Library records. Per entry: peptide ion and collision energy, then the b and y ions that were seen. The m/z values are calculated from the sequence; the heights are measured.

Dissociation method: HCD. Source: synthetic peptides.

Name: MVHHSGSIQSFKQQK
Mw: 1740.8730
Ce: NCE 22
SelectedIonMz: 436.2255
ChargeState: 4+
m_z: [147.113,231.116,253.121,266.166,275.171,296.637,325.147,326.492,339.700,368.175,368.663,383.216,384.212,403.230,413.223,447.246,458.909,489.235,503.788,504.595,531.325,532.751,537.618,547.304,575.814,606.285,619.330,670.332,678.393,687.860,734.362,736.320,765.425,849.404,893.484]
rel: [3,8,2,1,1,2,1,1,1,3,1,2,1,2,4,2,10,4,1,100,3,3,72,5,8,1,15,1,2,18,1,1,4,1,1]
ion: ["y1","b2","b4++","y4++","y2","b5++","b6++","b9+++","y5++","b3","b7++","y6++","y10+++","y3","y11+++","y7++","y12+++","b9++","y8++","y13+++","y4","b10++","y14+++","y9++","y10++","b11++","y11++","b12++","y5","y12++","b13++","b7","y6","b8","y7"]

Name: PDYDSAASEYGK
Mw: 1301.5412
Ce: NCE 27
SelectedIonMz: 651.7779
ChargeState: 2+
m_z: [147.113,204.134,213.087,367.198,376.150,491.177,496.240,545.738,578.209,583.272,603.251,649.246,654.309,720.284,725.346,807.316,812.378,927.405,936.358,1090.469,1099.422,1156.443,1205.496]
rel: [6,20,100,25,27,49,8,3,11,26,1,9,37,8,27,2,52,45,7,72,4,2,44]
ion: ["y1","y2","b2","y3","b3","b4","y4","y10++","b5","y5","y11++","b6","y6","b7","y7","b8","y8","y9","b9","y10","b10","b11","y11"]

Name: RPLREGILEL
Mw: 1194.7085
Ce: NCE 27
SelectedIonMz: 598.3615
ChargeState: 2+
m_z: [132.102,254.161,261.145,326.698,411.751,468.293,523.346,532.814,942.562,1039.615]
rel: [12,15,10,13,9,13,7,100,21,52]
ion: ["y1","b2","y2","b5++","b7++","b8++","b4","b9++","y8","y9"]

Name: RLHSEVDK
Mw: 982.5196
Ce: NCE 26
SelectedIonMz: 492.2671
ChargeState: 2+
m_z: [147.113,262.140,312.167,361.208,361.701,490.251,577.283,623.326,722.394,827.426,837.421]
rel: [100,49,10,10,11,30,8,50,46,25,97]
ion: ["y1","y2","b5++","y3","b6++","y4","y5","b5","b6","y7","b7"]

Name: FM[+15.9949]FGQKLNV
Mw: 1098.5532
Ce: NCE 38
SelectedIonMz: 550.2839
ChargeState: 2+
m_z: [118.086,232.129,295.111,345.213,378.181,442.180,473.308,601.367,627.260,658.388,755.354,805.457,868.439,952.492]
rel: [11,28,100,8,18,8,48,5,11,30,8,35,6,5]
ion: ["y1","y2","b2","y3","b6++","b3","y4","y5","b5","y6","b6","y7","b7","y8"]

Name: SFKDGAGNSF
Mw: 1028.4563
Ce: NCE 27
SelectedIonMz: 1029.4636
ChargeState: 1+
m_z: [478.230,535.251,552.241,606.288,663.310,667.268,777.353,795.363,864.385]
rel: [55,20,24,67,43,27,72,100,66]
ion: ["b4","b5","y6","b6","b7","y7","b8","y8","b9"]

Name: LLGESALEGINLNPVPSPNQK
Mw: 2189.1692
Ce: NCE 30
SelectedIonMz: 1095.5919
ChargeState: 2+
m_z: [147.113,227.175,275.171,284.197,389.214,413.239,486.267,500.271,571.309,573.299,670.352,684.393,769.420,813.435,866.473,870.457,980.516,982.508,983.541,1093.600,1097.584,1207.643,1210.668,1320.727,1324.711,1377.749,1506.791,1520.832,1619.875,1690.912,1777.944]
rel: [1,5,2,3,2,4,34,1,12,6,100,5,4,5,33,7,15,1,4,5,4,15,4,3,2,16,10,1,5,2,1]
ion: ["y1","b2","y2","b3","y3","b4","y4","b5","b6","y5","y6","b7","y7","b8","y8","b9","y9","y19++","b10","y10","b11","y11","b12","y12","b13","y13","y14","b15","y15","y16","y17"]

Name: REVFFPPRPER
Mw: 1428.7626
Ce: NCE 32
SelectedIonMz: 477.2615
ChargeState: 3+
m_z: [175.119,376.214,385.219,401.214,449.748,515.285,523.283,532.288,563.811,572.817,628.333,637.338,654.368,679.356,751.421]
rel: [57,15,14,26,12,18,14,64,4,33,51,100,7,59,9]
ion: ["y1","y6++","b3","y3","y7++","b8++","y8++","b4","b9++","y9++","b10++","y10++","y5","b5","y6"]

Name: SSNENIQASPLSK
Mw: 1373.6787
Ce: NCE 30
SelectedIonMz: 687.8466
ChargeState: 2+
m_z: [147.113,175.071,234.145,289.114,418.157,444.282,531.314,532.200,602.351,645.284,730.409,843.493,931.412,957.536,1086.579]
rel: [17,13,37,8,16,100,50,16,59,22,98,47,7,47,17]
ion: ["y1","b2","y2","b3","b4","y4","y5","b5","y6","b6","y7","y8","b9","y9","y10"]